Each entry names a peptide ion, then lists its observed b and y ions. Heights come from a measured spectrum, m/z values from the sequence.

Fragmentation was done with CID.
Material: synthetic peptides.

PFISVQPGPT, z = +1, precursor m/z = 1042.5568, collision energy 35
<pre>
358.213 (60) <b3>
371.193 (70) <y4>
445.245 (40) <b4>
499.251 (130) <y5>
544.313 (80) <b5>
598.320 (10) <y6>
672.372 (999) <b6>
685.352 (30) <y7>
769.424 (50) <b7>
798.436 (30) <y8>
826.446 (150) <b8>
923.499 (110) <b9>
</pre>

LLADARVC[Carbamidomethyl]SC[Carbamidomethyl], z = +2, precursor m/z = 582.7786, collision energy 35
<pre>
179.048 (403) <y1>
227.175 (451) <b2>
266.081 (306) <y2>
320.692 (48) <b6^2>
370.227 (48) <b7^2>
376.663 (129) <y6^2>
413.239 (290) <b4>
426.111 (532) <y3>
434.176 (177) <y7^2>
469.695 (806) <y8^2>
484.277 (64) <b5>
493.758 (467) <b9^2>
525.180 (129) <y4>
526.237 (403) <y9^2>
640.378 (290) <b6>
681.281 (81) <y5>
739.446 (322) <b7>
752.318 (322) <y6>
867.345 (483) <y7>
899.477 (741) <b8>
938.382 (999) <y8>
986.509 (258) <b9>
</pre>

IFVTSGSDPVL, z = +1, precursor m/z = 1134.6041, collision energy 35
<pre>
328.223 (30) <y3>
443.250 (50) <y4>
461.276 (50) <b4>
530.282 (70) <y5>
548.308 (40) <b5>
587.304 (90) <y6>
605.329 (70) <b6>
674.336 (250) <y7>
692.361 (50) <b7>
775.383 (210) <y8>
807.388 (999) <b8>
874.452 (120) <y9>
904.441 (50) <b9>
1003.509 (769) <b10>
</pre>

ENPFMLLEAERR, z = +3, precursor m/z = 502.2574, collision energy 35
<pre>
244.093 (43) <b2>
331.220 (65) <y2>
387.217 (282) <y6^2>
443.759 (369) <y7^2>
509.279 (282) <y8^2>
582.813 (65) <y9^2>
631.340 (999) <y10^2>
</pre>

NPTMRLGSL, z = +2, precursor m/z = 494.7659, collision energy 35
<pre>
212.103 (150) <b2>
219.134 (100) <y2>
276.155 (50) <y3>
300.650 (33) <b5^2>
313.151 (50) <b3>
338.694 (33) <y6^2>
389.239 (333) <y4>
429.219 (283) <b8^2>
437.744 (999) <y8^2>
444.191 (33) <b4>
545.341 (233) <y5>
600.292 (83) <b5>
676.381 (350) <y6>
713.376 (50) <b6>
770.398 (67) <b7>
777.429 (516) <y7>
857.430 (50) <b8>
874.482 (33) <y8>
</pre>

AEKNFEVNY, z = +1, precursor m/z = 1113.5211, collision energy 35
<pre>
329.182 (10) <b3>
395.193 (20) <y3>
443.225 (100) <b4>
524.235 (10) <y4>
590.293 (190) <b5>
671.304 (50) <y5>
719.336 (370) <b6>
785.346 (40) <y6>
818.404 (999) <b7>
913.441 (410) <y7>
932.447 (599) <b8>
1042.484 (30) <y8>
</pre>